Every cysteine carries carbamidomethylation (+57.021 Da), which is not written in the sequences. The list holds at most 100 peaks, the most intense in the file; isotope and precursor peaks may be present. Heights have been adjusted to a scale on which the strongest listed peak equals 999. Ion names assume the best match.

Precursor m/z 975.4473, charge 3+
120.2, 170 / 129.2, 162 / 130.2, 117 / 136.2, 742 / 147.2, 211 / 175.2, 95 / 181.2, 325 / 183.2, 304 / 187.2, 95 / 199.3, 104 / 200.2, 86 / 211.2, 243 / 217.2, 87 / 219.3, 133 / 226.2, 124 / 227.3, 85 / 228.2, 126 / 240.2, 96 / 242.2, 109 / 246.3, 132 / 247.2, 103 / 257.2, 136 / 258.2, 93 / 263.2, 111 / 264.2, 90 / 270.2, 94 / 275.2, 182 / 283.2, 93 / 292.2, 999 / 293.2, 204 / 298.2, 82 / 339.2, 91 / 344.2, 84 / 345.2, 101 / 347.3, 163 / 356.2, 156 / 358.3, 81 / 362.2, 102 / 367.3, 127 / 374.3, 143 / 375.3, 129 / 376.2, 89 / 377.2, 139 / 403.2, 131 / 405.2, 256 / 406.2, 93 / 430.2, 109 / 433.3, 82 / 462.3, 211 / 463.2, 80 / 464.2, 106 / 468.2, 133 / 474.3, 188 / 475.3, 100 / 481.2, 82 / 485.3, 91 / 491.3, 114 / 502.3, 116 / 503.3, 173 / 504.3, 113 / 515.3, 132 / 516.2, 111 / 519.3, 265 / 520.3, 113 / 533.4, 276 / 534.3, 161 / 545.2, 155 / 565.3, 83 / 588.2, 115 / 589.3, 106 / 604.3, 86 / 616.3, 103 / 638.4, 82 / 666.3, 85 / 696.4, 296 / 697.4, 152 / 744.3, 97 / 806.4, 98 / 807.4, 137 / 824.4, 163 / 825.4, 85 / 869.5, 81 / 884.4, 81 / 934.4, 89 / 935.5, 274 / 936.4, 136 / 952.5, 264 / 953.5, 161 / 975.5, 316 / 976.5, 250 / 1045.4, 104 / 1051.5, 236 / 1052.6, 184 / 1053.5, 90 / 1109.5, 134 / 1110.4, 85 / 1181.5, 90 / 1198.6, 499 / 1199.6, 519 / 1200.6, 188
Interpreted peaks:
| m/z | ion |
|---|---|
| 147.2 | y1 +K |
| 246.3 | y2 +V |
| 347.3 | y3 +T |
| 462.3 | y4 +D |
| 533.4 | y5 +A |
| 696.4 | y6 +Y |
| 824.4 | y7 +Q |
| 952.5 | y8 +Q |
| 1051.5 | y9 +V |
| 1198.6 | y10 +F |
| 292.2 | b2 +YQ |
| 405.2 | b3 +L |
| 519.3 | b4 +N |
| 616.3 | b5 +P |
| 744.3 | b6 +Q |
| 228.2 | y2-H2O |
| 806.4 | y7-H2O |
| 935.5 | y8-NH3 |
| 275.2 | b2-NH3 |
| 502.3 | b4-NH3 |
| 120.2 | imm(F) |
| 136.2 | imm(Y) |
| 406.2 | b3 isotope |
| 463.2 | y4 isotope |
| 520.3 | b4 isotope |
| 697.4 | y6 isotope |
| 825.4 | y7 isotope |
| 936.4 | y8-NH3 isotope |
| 953.5 | y8 isotope |
| 1052.6 | y9 isotope |
Likeliest peptide: YQLNPQGM[+15.9949]DTSNM[+15.9949]DVFVQQYADTVK (0.90)
Precursor mass error: +6.7 ppm
Intensity explained: 43%
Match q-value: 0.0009
Protein match: Thiol:disulfide interchange protein DsbA (dsbA, P0AEG5)
Location: 178-202
Protein's organism: Escherichia coli
Residues the ladder does not order: Y1-Q2, G7-V15

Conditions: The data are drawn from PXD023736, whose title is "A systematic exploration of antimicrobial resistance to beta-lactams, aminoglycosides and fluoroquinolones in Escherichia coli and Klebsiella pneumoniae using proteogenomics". Taxon: Escherichia coli. Sample conditions: material: cell pellet; medium: Mueller-Hinton II broth; time: overnight culture. Proteolysis was carried out with trypsin. The spectra come from Orbitrap Fusion Lumos, and fragmentation was by HCD. Fragment tolerance: 0.5 m/z.